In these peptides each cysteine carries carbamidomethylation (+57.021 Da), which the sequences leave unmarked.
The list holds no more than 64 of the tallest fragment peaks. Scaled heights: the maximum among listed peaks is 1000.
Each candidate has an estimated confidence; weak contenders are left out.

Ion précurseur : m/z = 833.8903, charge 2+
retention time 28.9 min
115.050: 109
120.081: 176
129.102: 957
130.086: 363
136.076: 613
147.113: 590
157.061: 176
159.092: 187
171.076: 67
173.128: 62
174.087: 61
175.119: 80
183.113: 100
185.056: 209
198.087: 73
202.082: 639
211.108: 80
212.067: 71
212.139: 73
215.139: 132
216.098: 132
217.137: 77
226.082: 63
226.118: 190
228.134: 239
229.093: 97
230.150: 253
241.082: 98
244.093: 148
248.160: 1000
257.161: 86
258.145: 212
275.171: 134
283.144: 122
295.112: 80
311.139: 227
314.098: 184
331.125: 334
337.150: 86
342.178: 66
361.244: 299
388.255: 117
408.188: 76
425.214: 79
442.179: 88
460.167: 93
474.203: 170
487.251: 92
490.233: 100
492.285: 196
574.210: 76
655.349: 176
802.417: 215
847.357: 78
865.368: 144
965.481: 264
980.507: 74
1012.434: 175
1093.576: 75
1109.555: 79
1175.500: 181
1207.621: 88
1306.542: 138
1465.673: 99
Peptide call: SNEENKYFYMITK
Match confidence: firm, 99%
Next best: none
Modifications: none
Molecular formula: C75H111N17O24S
Monoisotopic mass: 1665.7709 Da
Precursor mass error: -2.9 ppm
Intensity explained: 74%
Cleavages seen: 11 of 12
Species: Plasmodium falciparum
Residues the ladder does not order: S1-N2
Annotated peaks: 120.081 Imm-F; 129.102 y1-H2O; 130.086 y1-NH3; 136.076 Imm-Y; 147.113 y1; 174.087 a2; 185.056 b2-NH3; 202.082 b2; 215.139 internal-IT; 216.098 internal-NE-CO; 226.082 internal-NE-H2O; 230.150 y2-H2O; 244.093 internal-NE; 248.160 y2; 283.144 internal-YF-CO; 295.112 internal-YM; 311.139 internal-YF; 314.098 b3-NH3; 331.125 b3; 361.244 y3; 442.179 internal-FYM; 460.167 b4; 474.203 internal-YFY; 492.285 y4; 574.210 b5; 655.349 y5; 802.417 y6; 847.357 b7-H2O; 865.368 b7; 965.481 y7; 1012.434 b8; 1093.576 y8; 1175.500 b9; 1207.621 y9; 1306.542 b10

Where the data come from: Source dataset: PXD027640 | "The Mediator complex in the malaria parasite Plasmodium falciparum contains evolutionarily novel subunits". The sample analysed here came from Plasmodium falciparum 3D7. Sample details: strain: 3D7; genotype: PfMed31 HA-tagged; treatment: bait: PfMed31-HA. Proteins were proteolysed with trypsin. Mass spectrometer: Q Exactive.